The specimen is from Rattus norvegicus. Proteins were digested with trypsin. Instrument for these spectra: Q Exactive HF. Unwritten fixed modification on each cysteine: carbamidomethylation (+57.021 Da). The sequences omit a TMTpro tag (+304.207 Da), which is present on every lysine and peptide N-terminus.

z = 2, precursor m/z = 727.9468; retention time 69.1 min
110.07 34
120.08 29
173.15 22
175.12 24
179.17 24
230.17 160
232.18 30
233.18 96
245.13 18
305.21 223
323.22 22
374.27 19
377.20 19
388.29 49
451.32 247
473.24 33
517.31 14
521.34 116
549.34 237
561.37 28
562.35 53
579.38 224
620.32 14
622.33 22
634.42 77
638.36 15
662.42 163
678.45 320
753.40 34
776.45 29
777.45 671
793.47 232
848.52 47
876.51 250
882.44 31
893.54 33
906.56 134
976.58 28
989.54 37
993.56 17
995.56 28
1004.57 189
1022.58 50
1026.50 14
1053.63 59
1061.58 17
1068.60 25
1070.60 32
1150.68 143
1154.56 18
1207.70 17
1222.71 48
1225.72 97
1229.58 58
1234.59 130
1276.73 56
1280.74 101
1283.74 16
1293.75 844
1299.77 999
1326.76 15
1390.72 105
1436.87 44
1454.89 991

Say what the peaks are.
| m/z | ion |
|---|---|
| 451.32 | y1+ +K |
| 579.38 | y2+ +Q |
| 678.45 | y3+ +V |
| 793.47 | y4+ +D |
| 906.56 | y5+ +L |
| 1053.63 | y6+ +F |
| 549.34 | b2+ +PF |
| 662.42 | b3+ +L |
| 777.45 | b4+ +D |
| 876.51 | b5+ +V |
| 1004.57 | b6+ +Q |
| 561.37 | y2-H2O+ |
| 562.35 | y2-NH3+ |
| 776.45 | y4-NH3+ |
| 374.27 | a1+ |
| 521.34 | a2+ |
| 634.42 | a3+ |
| 848.52 | a5+ |
| 976.58 | a6+ |
| 1454.89 | prec+ |
| 120.08 | imm(F) |
| 305.21 | intact tag |

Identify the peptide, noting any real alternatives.
PFLDVQK
Probability correct: 99%